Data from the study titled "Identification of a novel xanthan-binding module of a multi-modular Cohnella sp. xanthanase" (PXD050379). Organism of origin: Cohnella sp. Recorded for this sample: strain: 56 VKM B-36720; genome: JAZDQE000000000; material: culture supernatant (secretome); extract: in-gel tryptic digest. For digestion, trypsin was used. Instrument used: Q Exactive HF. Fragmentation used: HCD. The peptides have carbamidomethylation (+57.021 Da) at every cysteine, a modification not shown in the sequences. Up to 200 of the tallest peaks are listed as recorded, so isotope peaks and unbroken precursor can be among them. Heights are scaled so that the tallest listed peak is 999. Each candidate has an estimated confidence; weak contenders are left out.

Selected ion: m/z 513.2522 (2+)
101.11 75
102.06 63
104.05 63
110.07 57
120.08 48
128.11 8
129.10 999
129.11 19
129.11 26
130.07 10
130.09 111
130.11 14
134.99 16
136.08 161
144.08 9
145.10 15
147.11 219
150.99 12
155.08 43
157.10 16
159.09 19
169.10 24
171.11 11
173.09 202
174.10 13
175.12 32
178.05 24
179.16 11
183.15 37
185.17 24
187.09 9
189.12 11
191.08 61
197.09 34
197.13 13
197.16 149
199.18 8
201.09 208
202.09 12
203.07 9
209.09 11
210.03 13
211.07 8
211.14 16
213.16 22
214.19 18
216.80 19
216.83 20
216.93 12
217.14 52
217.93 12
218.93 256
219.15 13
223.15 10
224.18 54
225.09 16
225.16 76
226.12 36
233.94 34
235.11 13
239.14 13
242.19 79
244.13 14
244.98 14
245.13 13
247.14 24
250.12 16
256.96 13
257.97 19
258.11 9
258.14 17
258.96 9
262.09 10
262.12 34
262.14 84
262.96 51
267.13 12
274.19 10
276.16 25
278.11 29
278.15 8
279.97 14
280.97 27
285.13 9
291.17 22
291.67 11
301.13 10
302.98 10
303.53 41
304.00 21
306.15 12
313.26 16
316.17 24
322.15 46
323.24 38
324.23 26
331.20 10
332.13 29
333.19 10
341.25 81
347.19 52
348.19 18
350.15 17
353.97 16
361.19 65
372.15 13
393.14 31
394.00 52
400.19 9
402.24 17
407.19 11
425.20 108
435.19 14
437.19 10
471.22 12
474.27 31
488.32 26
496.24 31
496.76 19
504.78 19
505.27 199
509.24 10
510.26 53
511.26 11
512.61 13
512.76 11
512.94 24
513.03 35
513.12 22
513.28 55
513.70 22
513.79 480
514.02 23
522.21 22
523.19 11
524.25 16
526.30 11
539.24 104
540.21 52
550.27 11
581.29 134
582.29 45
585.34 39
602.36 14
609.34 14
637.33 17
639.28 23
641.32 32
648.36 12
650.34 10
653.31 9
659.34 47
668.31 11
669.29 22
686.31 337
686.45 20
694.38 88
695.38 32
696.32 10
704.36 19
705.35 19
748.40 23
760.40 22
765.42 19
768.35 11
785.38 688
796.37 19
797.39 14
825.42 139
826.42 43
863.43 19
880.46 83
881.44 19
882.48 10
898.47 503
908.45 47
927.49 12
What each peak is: K immonium 101.11, E immonium 102.06, M immonium 104.05, y1-H2O 129.10, y1-NH3 130.09, Y immonium 136.08, y1 147.11, a2 173.09, a2 M+1 174.10, b2 201.09, b2 M+1 202.09, y2-H2O 258.14, y2 276.16, int AYA 306.15, int MIA 316.17, b3 332.13, y3 347.19, int IAY 348.19, int AYAE 435.19, y4 510.26, y4 M+1 511.26, y5 581.29, y5 M+1 582.29, y6 694.38, y6 M+1 695.38, y7 825.42, y7 M+1 826.42
ID: AEMIAYAEK
Match confidence: confident
Also possible: none in contention
Modifications: none | Elemental formula: C45H72N10O15S | Calculated mass: 1024.4899 Da | Matched intensity: 32% | Bonds covered: 7 of 8 | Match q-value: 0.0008 | Residues whose order the peaks leave open: A1-E2